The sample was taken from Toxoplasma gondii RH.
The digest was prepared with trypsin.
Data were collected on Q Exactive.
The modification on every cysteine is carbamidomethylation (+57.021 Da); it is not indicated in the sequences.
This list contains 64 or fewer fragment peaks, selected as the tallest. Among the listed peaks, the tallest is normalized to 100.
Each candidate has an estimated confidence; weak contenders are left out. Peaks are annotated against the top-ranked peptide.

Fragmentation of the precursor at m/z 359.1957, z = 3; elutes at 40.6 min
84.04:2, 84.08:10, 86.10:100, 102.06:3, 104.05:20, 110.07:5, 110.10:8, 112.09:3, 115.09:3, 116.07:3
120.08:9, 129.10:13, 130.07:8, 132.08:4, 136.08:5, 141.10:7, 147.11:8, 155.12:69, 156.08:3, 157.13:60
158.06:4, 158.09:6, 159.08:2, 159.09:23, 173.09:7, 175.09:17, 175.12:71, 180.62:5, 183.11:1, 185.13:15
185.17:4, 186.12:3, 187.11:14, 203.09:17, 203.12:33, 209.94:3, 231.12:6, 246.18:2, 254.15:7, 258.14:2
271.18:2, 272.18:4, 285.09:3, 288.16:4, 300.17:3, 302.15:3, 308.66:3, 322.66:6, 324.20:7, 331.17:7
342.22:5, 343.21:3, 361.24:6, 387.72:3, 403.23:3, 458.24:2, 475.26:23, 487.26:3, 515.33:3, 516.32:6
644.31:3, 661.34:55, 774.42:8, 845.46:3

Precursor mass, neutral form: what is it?
Take the m/z, subtract 1.00728, multiply what remains by 3, and you get 1074.565 Da.

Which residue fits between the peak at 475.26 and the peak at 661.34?
The interval measures 186.08 and matches tryptophan (W), residue mass 186.08.

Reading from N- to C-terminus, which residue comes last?
That is arginine (R).

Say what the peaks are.
y1 at 175.12, y3++ at 180.62, y4 at 475.26, y5 at 661.34, y5++ at 331.17, y6 at 774.42, y6++ at 387.72, y7 at 845.46, b2 at 231.12, b3 at 302.15, y1-NH3 at 158.09, y3-NH3 at 343.21, y4-NH3 at 458.24, y5-NH3 at 644.31, y5-NH3++ at 322.66, a2 at 203.12, int(AI-CO) at 157.13, int(MA-CO) at 175.09, int(AI) at 185.13, int(GK) at 186.12, int(MA) at 203.09, int(IW-CO) at 272.18, int(IW) at 300.17, immonium K-NH3 at 84.08, immonium L/I at 86.10, immonium M at 104.05, immonium R-NH3 at 112.09, immonium W at 159.09

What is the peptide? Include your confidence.
VMAIWDGKR (confidence 0.99)